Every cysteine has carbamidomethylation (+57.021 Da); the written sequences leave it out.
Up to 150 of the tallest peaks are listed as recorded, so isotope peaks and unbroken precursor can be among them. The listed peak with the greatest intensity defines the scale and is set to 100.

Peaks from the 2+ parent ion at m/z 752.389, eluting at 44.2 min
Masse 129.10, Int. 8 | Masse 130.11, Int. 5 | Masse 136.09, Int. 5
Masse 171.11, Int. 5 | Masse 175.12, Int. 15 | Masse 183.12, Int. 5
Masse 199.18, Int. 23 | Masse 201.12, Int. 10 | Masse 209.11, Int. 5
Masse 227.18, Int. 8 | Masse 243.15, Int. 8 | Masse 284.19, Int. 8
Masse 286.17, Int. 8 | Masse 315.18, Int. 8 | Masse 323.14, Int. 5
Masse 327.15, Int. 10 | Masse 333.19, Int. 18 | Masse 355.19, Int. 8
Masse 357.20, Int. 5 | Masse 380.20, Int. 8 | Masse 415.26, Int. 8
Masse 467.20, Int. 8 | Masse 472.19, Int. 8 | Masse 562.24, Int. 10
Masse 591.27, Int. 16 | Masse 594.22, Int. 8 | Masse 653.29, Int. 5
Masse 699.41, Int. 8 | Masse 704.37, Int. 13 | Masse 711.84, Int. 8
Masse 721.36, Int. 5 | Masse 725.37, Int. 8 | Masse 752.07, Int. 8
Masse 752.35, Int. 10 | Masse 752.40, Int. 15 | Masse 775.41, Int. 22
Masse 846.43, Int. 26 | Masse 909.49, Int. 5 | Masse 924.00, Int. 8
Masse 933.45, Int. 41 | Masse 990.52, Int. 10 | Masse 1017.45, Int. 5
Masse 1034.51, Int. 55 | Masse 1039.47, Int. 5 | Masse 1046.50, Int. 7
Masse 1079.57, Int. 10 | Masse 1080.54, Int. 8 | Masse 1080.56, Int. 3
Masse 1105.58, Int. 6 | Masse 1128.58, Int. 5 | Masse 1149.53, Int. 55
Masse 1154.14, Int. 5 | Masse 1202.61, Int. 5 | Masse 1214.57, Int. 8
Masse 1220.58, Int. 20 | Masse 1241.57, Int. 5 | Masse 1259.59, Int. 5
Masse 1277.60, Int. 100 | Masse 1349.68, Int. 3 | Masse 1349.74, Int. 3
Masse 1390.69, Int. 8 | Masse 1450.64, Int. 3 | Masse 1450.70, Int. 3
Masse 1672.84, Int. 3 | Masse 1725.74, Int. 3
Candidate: ILGADTSAALEETGR
Match confidence: 99%
Alternative assignments: none in contention
Mods: none | Chemical formula: C62H106N18O25 | Share of listed intensity explained: 56% | Bond coverage: 11 of 14 | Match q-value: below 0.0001 | Precursor neutral mass: 1502.763 Da | Stretches of unproven order: T13-G14
Peak labels: 175.12 y1, 333.19 y3, 591.27 y5, 704.37 y6, 846.43 y8, 933.45 y9, 1034.51 y10, 1149.53 y11, 1220.58 y12, 1277.60 y13, 1390.69 y14, 227.18 b2, 284.19 b3, 315.18 y3-H2O, 1259.59 y13-H2O, 199.18 a2, 171.11 int(LG)

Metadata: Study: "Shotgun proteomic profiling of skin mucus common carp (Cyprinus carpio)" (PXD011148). Sample source (organism): Cyprinus carpio. Conditions of this sample: material: skin mucus; treatment: Ichthyophthirius multifiliis exposure by cohabitation; time: 9 days post-exposure; group: exposed 9 days. Digestion enzyme: trypsin. The measurements were made on TripleTOF 5600.